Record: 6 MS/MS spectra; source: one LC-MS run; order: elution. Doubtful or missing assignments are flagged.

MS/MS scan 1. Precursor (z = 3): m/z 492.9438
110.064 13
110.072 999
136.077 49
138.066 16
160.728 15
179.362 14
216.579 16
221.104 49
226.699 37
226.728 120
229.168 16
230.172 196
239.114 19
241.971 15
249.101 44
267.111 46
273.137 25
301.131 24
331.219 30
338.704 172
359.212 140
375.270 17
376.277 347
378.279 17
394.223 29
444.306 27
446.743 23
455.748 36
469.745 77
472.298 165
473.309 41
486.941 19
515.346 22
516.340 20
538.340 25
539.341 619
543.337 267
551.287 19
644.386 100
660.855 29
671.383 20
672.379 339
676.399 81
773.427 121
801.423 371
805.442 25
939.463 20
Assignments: [(376.277, "y1 +K[TMT6plex]"), (539.341, "y2 +Y"), (676.399, "y3 +H"), (338.704, "y3++"), (805.442, "y4 +E"), (359.212, "b1 +[TMT6plex]-E"), (472.298, "b2 +L"), (543.337, "b3 +A"), (672.379, "b4 +E"), (801.423, "b5 +E"), (469.745, "b6++ +H"), (394.223, "y4-H2O++"), (331.219, "a1"), (444.306, "a2"), (515.346, "a3"), (644.386, "a4"), (773.427, "a5"), (486.941, "precursor-H2O+++"), (239.114, "internal-EH-CO"), (249.101, "internal-EH-H2O"), (267.111, "internal-EH"), (273.137, "internal-HY-CO"), (301.131, "internal-HY"), (110.072, "H immonium"), (136.077, "Y immonium"), (230.172, "intact tag"), (473.309, "b2 isotope")]
Best candidate: [TMT6plex]-ELAEEHYK[TMT6plex] (very strong)

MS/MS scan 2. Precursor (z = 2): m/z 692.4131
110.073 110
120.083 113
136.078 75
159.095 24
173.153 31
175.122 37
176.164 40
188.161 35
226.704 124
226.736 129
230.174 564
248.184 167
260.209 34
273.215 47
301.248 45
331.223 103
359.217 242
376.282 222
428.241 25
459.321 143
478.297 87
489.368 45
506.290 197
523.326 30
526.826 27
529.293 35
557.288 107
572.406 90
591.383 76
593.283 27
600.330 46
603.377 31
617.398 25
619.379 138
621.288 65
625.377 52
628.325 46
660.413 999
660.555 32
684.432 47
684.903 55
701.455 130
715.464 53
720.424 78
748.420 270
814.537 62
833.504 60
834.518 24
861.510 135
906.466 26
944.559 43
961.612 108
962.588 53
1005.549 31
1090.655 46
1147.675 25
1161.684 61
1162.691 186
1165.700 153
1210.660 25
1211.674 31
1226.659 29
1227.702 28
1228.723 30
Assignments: [(376.282, "y1 +K[TMT6plex]"), (523.326, "y2 +M[Oxidation]"), (359.217, "b1 +[TMT6plex]-E"), (506.290, "b2 +F"), (619.379, "b3 +I"), (748.420, "b4 +E"), (861.510, "b5 +L"), (459.321, "y2-CH4SO"), (572.406, "y3-CH4SO"), (701.455, "y4-CH4SO"), (814.537, "y5-CH4SO"), (961.612, "y6-CH4SO"), (944.559, "b6-CH4SO"), (331.223, "a1"), (478.297, "a2"), (591.383, "a3"), (720.424, "a4"), (833.504, "a5"), (660.413, "precursor-CH4SO++"), (120.083, "F immonium"), (230.174, "intact tag"), (834.518, "a5 isotope")]
Best candidate: [TMT6plex]-EFIELM[Oxidation]K[TMT6plex] (very strong)

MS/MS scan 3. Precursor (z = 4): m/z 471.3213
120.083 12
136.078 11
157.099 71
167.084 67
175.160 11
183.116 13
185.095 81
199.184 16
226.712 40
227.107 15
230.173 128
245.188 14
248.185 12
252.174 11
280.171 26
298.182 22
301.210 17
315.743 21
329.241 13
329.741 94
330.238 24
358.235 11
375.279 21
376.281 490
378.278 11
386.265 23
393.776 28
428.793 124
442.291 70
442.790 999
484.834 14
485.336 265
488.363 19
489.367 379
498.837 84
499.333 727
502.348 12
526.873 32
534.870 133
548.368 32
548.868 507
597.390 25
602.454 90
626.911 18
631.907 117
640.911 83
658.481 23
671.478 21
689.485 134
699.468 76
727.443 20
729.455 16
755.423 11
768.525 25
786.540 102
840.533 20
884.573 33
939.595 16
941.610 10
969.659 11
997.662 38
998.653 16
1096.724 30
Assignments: [(376.281, "y1 +K[TMT6plex]"), (489.367, "y2 +L"), (245.188, "y2++"), (602.454, "y3 +L"), (689.485, "y4 +S"), (786.540, "y5 +P"), (393.776, "y5++"), (301.210, "b1 +[TMT6plex]-A"), (658.481, "b2 +K[TMT6plex]"), (329.741, "b2++"), (884.573, "b4 +PE"), (442.790, "b4++"), (997.662, "b5 +L"), (499.333, "b5++"), (1096.724, "b6 +V"), (548.868, "b6++"), (597.390, "b7++ +P"), (640.911, "b8++ +S"), (671.478, "y4-H2O"), (768.525, "y5-H2O"), (631.907, "b8-H2O++"), (969.659, "a5"), (157.099, "internal-PS-CO"), (167.084, "internal-PS-H2O"), (185.095, "internal-PS"), (227.107, "internal-PE"), (280.171, "internal-PSL-H2O"), (298.182, "internal-PSL"), (230.173, "intact tag"), (330.238, "b2++ isotope"), (998.653, "b5 isotope")]
Best candidate: [TMT6plex]-AK[TMT6plex]PELVPSLLK[TMT6plex] (weak) or [TMT6plex]-AK[TMT6plex]PEIVPSLLK[TMT6plex] (weak)
Mass alone cannot separate the I and L versions.

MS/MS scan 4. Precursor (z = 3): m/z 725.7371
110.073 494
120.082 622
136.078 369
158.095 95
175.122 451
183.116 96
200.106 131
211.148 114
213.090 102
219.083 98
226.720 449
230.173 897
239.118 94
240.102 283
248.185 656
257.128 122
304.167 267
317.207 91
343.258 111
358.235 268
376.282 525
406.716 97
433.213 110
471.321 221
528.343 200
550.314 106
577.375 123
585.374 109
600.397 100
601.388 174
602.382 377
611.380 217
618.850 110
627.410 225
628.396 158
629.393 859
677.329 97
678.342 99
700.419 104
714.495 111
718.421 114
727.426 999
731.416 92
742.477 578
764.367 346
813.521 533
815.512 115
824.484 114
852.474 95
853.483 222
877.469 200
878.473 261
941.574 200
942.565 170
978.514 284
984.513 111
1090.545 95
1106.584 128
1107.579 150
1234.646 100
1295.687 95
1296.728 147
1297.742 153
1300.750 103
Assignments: [(175.122, "y1 +R"), (304.167, "y2 +E"), (433.213, "y3 +E"), (677.329, "y5 +MI"), (764.367, "y6 +S"), (877.469, "y7 +L"), (978.514, "y8 +T"), (1106.584, "y9 +Q"), (1234.646, "y10 +Q"), (358.235, "b1 +[TMT6plex]-Q"), (471.321, "b2 +I"), (528.343, "b3 +G"), (629.393, "b4 +T"), (742.477, "b5 +L"), (813.521, "b6 +A"), (941.574, "b7 +Q"), (158.095, "y1-NH3"), (611.380, "b4-H2O"), (230.173, "intact tag"), (942.565, "b7 isotope"), (1107.579, "y9 isotope")]
Best candidate: [TMT6plex]-QIGTLAQQQTLSMIEER (very strong)

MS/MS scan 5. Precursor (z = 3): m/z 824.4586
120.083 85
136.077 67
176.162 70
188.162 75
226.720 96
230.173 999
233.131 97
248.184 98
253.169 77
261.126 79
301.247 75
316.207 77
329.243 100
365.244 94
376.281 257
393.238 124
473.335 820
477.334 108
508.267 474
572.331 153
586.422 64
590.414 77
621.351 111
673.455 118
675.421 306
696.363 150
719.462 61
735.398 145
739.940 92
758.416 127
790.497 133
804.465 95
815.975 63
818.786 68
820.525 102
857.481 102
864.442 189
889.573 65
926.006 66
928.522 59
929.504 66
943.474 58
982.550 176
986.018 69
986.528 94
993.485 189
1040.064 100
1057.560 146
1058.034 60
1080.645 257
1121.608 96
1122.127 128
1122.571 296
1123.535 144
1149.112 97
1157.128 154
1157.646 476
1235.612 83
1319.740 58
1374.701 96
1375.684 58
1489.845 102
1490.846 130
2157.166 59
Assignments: [(376.281, "y1 +K[TMT6plex]"), (473.335, "y2 +P"), (586.422, "y3 +L"), (673.455, "y4 +S"), (820.525, "y5 +F"), (1080.645, "y7 +PY"), (675.421, "y9++ +LR"), (739.940, "y10++ +E"), (804.465, "y11++ +E"), (926.006, "y13++ +NE"), (982.550, "y14++ +I"), (1040.064, "y15++ +D"), (393.238, "b1 +[TMT6plex]-Y"), (508.267, "b2 +D"), (621.351, "b3 +I"), (735.398, "b4 +N"), (864.442, "b5 +E"), (993.485, "b6 +E"), (1235.612, "b8 +EL"), (696.363, "b9++ +R"), (943.474, "b13++"), (1374.701, "b9-NH3"), (365.244, "a1"), (818.786, "precursor-NH3+++"), (233.131, "internal-PY-CO"), (261.126, "internal-PY"), (120.083, "F immonium"), (136.077, "Y immonium"), (230.173, "intact tag"), (1375.684, "b9-NH3 isotope")]
Best candidate: [TMT6plex]-YDINEEELRPYFSLPK[TMT6plex] (very strong)
Another precursor seems to contribute: [TMT6plex]-VNEWVAEITK[TMT6plex] (2+, m/z 823.98): y2 477.334, b3 572.331, y3 590.414, y4 719.462, b4 758.416, y5 790.497, b5 857.481, y6 889.573, b6 928.522, b7 1057.560

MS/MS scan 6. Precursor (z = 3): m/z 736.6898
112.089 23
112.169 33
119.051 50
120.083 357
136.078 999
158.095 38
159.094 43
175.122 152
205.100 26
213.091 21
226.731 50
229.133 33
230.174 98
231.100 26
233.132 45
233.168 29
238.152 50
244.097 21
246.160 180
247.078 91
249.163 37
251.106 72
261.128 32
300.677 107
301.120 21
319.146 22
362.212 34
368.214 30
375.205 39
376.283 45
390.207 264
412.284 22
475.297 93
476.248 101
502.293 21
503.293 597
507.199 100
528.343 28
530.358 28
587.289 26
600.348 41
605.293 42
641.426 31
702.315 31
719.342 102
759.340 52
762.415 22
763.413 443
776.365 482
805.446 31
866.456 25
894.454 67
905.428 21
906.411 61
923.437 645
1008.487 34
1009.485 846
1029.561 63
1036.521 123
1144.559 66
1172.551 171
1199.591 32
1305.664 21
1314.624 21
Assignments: [(175.122, "y1 +R"), (246.160, "y2 +A"), (375.205, "y3 +E"), (605.293, "y5 +ET"), (719.342, "y6 +N"), (776.365, "y7 +G"), (923.437, "y8 +F"), (1036.521, "y9 +I"), (1199.591, "y10 +Y"), (1314.624, "y11 +D"), (390.207, "b1 +[TMT6plex]-C[Carbamidomethyl]"), (503.293, "b2 +L"), (600.348, "b3 +P"), (763.413, "b4 +Y"), (894.454, "b5 +M"), (1009.485, "b6 +D"), (1172.551, "b7 +Y"), (158.095, "y1-NH3"), (229.133, "y2-NH3"), (587.289, "y5-H2O"), (702.315, "y6-NH3"), (759.340, "y7-NH3"), (905.428, "y8-H2O"), (906.411, "y8-NH3"), (362.212, "a1"), (475.297, "a2"), (866.456, "a5"), (1144.559, "a7"), (205.100, "internal-FG"), (213.091, "internal-ET-H2O"), (231.100, "internal-ET"), (233.132, "internal-PY-CO"), (244.097, "internal-NE"), (247.078, "internal-MD"), (261.128, "internal-PY"), (301.120, "internal-GNE"), (319.146, "internal-FGN"), (507.199, "internal-PYMD"), (112.089, "R-NH3 immonium"), (120.083, "F immonium"), (136.078, "Y immonium"), (230.174, "intact tag")]
Best candidate: [TMT6plex]-C[Carbamidomethyl]LPYMDYIFGNETEAR (very strong)

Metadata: The biological material was derived from Arabidopsis thaliana. The peptides come from proteins digested with trypsin. Instrument: Q Exactive; fragmentation: HCD.